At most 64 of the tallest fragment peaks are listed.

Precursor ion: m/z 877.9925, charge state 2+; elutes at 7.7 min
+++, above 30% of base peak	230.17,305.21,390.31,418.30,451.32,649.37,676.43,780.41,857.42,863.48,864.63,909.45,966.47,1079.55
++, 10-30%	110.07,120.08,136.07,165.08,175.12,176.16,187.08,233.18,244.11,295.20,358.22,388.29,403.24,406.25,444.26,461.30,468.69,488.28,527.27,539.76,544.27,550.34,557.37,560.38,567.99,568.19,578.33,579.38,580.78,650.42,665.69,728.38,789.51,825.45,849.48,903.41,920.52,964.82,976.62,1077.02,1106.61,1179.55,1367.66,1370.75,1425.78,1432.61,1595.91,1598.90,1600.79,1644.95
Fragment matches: 451.32 y1, 579.38 y2, 676.43 y3, 789.51 y4, 1106.61 y7, 418.30 b1, 578.33 b2, 649.37 b3, 780.41 b4, 909.45 b5, 966.47 b6, 1079.55 b7, 390.31 a1, 550.34 a2, 305.21 cleaved tag
Putative peptide: [TMTpro]-IC[Carbamidomethyl]AMEGLPQK[TMTpro]
P(correct): 0.99
Next best: none
Modified residues: a TMTpro tag on the N-terminus, carbamidomethylation on C2 and a TMTpro tag on K10
Chemical formula: C64[13C]14H133N15[15N]4O21S2
Calculated monoisotopic mass: 1753.9716 Da
Precursor error: -0.7 ppm
Matched intensity: 38%
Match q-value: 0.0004
Neutral mass: 1753.970 Da

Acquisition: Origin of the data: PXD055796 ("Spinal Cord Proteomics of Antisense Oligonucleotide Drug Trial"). The origin of the sample is Homo sapiens. Post-mortem spinal cord tissue from C9orf72 ALS patients treated with the antisense oligonucleotide BIIB078, untreated C9orf72 ALS cases and controls was profiled by global proteomics to assess target engagement and proteome changes. Samples were TMT-multiplexed in two batches, each fractionated offline by high-pH reversed-phase chromatography. Urea lysis, LysC/trypsin digestion, HLB desalting, TMT labelling with a pooled internal standard per batch, high-pH reversed-phase offline fractionation, nano C18 180-min gradient, data-dependent HCD MS/MS on Orbitrap Astral. Recorded for this sample: run type: fraction series; material: spinal cord tissue; extract: high-pH reversed-phase peptide fraction; fraction: 05. The enzyme used for digestion was trypsin. Spectra from Orbitrap Astral, fragmentation method HCD.